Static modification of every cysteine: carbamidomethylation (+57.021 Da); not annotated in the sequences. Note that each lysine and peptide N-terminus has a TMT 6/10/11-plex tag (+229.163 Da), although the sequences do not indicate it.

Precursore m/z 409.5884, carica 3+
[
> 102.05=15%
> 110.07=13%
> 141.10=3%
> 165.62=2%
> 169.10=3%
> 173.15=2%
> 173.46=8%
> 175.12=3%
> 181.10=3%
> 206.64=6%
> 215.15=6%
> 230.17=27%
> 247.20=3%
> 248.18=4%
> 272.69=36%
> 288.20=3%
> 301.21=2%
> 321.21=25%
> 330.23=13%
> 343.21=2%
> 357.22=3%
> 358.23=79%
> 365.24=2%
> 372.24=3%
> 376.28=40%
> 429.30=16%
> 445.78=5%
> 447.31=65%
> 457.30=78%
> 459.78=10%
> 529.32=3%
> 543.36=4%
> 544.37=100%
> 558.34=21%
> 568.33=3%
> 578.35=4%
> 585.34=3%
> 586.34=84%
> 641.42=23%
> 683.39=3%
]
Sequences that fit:
  QVEPPAK - 99%
Formula: C50[13C]8H97N11[15N]2O15
Bonds covered: 6 of 6
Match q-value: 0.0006
From protein: Elongation factor 1-delta (EEF1D, P29692)
Protein's organism: Homo sapiens
Observed mass: 1225.743 Da
Stretches of unproven order: none
Peak assignments: {"544.37": "y3", "586.34": "b3", "358.23": "b1", "457.30": "b2", "447.31": "y2", "376.28": "y1", "272.69": "y3++", "230.17": "tag ion", "321.21": "y4++", "641.42": "y4", "558.34": "a3", "429.30": "a2", "102.05": "imm. E", "330.23": "a1", "141.10": "internal PA-CO", "683.39": "b4", "568.33": "b3-H2O", "169.10": "internal PA"}

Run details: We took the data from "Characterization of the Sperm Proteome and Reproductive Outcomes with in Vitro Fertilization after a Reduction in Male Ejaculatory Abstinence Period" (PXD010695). Material from Homo sapiens was analysed. Sample details: material: sperm from semen; clinical group: normal. Proteins were proteolysed with trypsin. Spectra were recorded on Orbitrap Fusion using HCD fragmentation.